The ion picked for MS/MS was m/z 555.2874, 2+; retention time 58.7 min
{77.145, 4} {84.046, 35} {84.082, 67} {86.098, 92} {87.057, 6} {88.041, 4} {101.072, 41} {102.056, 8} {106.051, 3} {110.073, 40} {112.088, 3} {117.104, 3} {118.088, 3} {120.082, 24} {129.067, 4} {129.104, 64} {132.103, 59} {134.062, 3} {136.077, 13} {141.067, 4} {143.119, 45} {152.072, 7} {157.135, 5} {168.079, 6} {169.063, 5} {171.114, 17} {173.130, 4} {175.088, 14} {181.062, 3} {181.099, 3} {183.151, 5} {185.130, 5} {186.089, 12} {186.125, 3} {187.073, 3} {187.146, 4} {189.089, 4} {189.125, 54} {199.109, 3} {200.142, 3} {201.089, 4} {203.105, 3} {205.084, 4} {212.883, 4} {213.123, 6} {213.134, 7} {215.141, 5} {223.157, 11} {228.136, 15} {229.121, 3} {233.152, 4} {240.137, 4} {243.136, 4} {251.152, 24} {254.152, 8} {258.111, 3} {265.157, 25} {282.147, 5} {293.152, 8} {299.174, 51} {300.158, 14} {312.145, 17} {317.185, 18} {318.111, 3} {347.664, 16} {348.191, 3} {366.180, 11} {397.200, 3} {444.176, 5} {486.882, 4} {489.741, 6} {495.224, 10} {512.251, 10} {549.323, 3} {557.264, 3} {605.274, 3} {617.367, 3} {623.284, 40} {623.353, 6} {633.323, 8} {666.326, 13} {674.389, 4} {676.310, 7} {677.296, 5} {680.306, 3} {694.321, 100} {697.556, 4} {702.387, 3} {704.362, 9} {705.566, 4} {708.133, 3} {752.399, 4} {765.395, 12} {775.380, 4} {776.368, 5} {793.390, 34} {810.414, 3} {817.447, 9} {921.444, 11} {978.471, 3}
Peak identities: y1+ 132.103 | y2+ 189.125 | y3+ 317.185 | b2+ 251.152 | b3+ 366.180 | b4+ 495.224 | b5+ 623.284 | b5++ 312.145 | b6+ 694.321 | b6++ 347.664 | b7+ 793.390 | b7++ 397.200 | b8+ 921.444 | b9+ 978.471 | b9++ 489.741 | y2-H2O+ 171.114 | y3-H2O+ 299.174 | y3-NH3+ 300.158 | b5-H2O+ 605.274 | b6-H2O+ 676.310 | b6-NH3+ 677.296 | b7-H2O+ 775.380 | b7-NH3+ 776.368 | a2+ 223.157 | a6+ 666.326 | a7+ 765.395 | int(QG) 186.089 | int(VQ-CO) 200.142 | int(VQ) 228.136 | int(LD) 229.121 | int(EQ) 258.111 | int(DEQA) 444.176 | E-H2O immonium 84.046 | L/I immonium 86.098 | D immonium 88.041 | Q immonium 101.072 | E immonium 102.056 | H immonium 110.073
Top candidate: HLDEQAVQGL
How sure: 99%
PTMs: none
Molecular formula: C47H76N14O17
Error: +8.1 ppm
Intensity explained: 62%
Cleavages seen: 8 of 9
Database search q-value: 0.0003
Protein: Tubulin-specific chaperone D (TBCD, Q9BTW9)
Location: 646-655
Species: Homo sapiens

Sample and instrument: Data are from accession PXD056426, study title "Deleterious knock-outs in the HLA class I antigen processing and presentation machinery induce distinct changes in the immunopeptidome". Organism: Homo sapiens. Experimental condition: strain: HAP1; material: cultured cells; extract: HLA class I immunopeptides (W6/32 immunoprecipitation). Digestion enzyme: none used. Instrument: Q Exactive HF (fragmentation by HCD).